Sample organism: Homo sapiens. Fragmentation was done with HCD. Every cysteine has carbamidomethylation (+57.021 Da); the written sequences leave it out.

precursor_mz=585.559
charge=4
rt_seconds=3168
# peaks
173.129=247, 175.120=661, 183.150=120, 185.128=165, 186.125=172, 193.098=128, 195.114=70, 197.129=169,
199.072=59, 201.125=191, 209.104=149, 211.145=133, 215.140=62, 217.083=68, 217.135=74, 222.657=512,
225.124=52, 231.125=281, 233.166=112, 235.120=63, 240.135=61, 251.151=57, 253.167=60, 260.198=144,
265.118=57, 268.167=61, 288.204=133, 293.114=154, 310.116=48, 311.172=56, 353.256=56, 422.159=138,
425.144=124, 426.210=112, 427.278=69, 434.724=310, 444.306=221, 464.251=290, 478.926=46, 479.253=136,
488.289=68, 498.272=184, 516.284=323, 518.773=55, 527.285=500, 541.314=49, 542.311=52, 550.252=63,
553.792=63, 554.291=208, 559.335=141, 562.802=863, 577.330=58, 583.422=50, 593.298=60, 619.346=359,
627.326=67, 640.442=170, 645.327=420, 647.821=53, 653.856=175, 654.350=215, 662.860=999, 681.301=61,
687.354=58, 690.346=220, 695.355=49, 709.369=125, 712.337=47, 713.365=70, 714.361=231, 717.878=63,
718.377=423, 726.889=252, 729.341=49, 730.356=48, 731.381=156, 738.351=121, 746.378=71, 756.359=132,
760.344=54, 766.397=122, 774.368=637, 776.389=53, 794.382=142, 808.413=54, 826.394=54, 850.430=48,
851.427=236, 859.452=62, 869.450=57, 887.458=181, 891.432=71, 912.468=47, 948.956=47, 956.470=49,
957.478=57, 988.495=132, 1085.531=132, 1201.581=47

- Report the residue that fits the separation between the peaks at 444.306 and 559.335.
  Observed 115.029, residue mass 115.027, matched to aspartate (D).

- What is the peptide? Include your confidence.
  [-17.0265]-QIKYEELQSLAGKHGDDLRR
Certainty: firm, 99%

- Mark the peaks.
  173.13 [int. SL-CO], 175.12 [y1], 185.13 [int. LA], 186.13 [int. GK], 197.13 [a2], 201.13 [int. SL], 222.66 [y3^2], 225.12 [b2], 265.12 [int. YE-CO], 293.11 [int. YE], 310.12 [int. HGD], 422.16 [int. YEE], 425.14 [int. HGDD], 426.21 [y7-NH3^2], 427.28 [y3-NH3], 434.72 [y7^2], 444.31 [y3], 488.29 [a4], 498.27 [b4-H2O], 516.28 [b4], 518.77 [y9-NH3^2], 527.29 [y9^2], 542.31 [y4-NH3], 550.25 [int. KYEE], 553.79 [y10-H2O^2], 554.29 [y10-NH3^2], 559.34 [y4], 562.80 [y10^2], 619.35 [y11^2], 645.33 [b5], 653.86 [y12-H2O^2], 654.35 [y12-NH3^2], 662.86 [y12^2], 713.37 [y6-H2O], 714.36 [y6-NH3], 717.88 [y13-H2O^2], 718.38 [y13-NH3^2], 726.89 [y13^2], 731.38 [y6], 746.38 [a6], 756.36 [b6-H2O], 774.37 [b6], 850.43 [y7-H2O], 869.45 [b7-H2O], 887.46 [b7], 912.47 [y16^2]

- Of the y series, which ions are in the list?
  y1, y3, y4, y6, y7, y9, y10, y11, y12, y13 and y16.

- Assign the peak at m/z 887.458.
  m/z: 887.458 | Ion: b7 | Description: the first 7 residues (QIKYEEL), charge 1+

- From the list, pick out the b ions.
  b2, b4, b5, b6 and b7.

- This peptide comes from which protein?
  Keratin, type II cytoskeletal 8 (KRT8, P05787), residues 283 to 302.